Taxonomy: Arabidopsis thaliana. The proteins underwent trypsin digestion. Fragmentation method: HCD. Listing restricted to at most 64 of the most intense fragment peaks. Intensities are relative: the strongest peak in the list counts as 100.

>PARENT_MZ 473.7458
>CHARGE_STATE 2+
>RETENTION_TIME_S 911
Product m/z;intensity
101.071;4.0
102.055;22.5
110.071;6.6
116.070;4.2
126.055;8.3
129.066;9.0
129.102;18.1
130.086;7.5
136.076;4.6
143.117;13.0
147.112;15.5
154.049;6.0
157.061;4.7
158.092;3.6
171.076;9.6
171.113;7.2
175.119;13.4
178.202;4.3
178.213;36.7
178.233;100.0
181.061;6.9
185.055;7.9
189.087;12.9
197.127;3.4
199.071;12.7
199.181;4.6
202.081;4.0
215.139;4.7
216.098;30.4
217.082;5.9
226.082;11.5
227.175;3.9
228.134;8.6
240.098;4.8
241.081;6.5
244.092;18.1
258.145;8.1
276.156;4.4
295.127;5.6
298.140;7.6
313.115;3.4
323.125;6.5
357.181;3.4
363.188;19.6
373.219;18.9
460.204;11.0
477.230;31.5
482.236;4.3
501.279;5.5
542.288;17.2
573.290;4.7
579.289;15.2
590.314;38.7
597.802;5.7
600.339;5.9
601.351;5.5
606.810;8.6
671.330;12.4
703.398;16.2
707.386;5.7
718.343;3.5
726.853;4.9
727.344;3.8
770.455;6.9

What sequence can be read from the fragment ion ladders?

The precursor's neutral mass is 945.477 Da, given m/z 473.7458 and charge 2+.

Stepping through the y ions from the C-terminus, beginning from water plus a proton (19.018):
y1 147.112: +128.094 = K
y2 276.156: +129.044 = E
y3 363.188: +87.032 = S
y4 477.230: +114.042 = N
y5 590.314: +113.084 = L/I
y6 703.398: +113.084 = L/I
What remains between the final y ion and the whole peptide (MH+)? 243.09 = maybe D + Q, or E + N, or G + W; order not shown

With a proton (1.007) as the starting point, the b ladder from the N-terminus reads:
b2 244.092: +243.085 = maybe D + Q, or E + N, or G + W; order not shown
b3 357.181: +113.089 = L/I
b ion 671.330: +314.149 = maybe Q + W; order not shown
Difference between MH+ less water and the last b ion: 257.14 = maybe E + K, or R + T; order not shown

Result: <gap 243.085>LLNSEK, incomplete where a mass is shown. Any L could be I.

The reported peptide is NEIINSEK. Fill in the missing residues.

NE weighs 243.086, for the gap of 243.085.
The whole peptide comes to 945.477 Da, against 945.477 measured.

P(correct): 99%
Annotated peaks:
ion	m/z
immonium E	102.055
y1-H2O	129.102
y1-NH3	130.086
y1	147.112
a2	216.098
b2-H2O	226.082
b2	244.092
y2-H2O	258.145
y2	276.156
b3	357.181
y3	363.188
y4-NH3	460.204
y4	477.230
y5-NH3	573.290
y5	590.314
b6	671.330
y6	703.398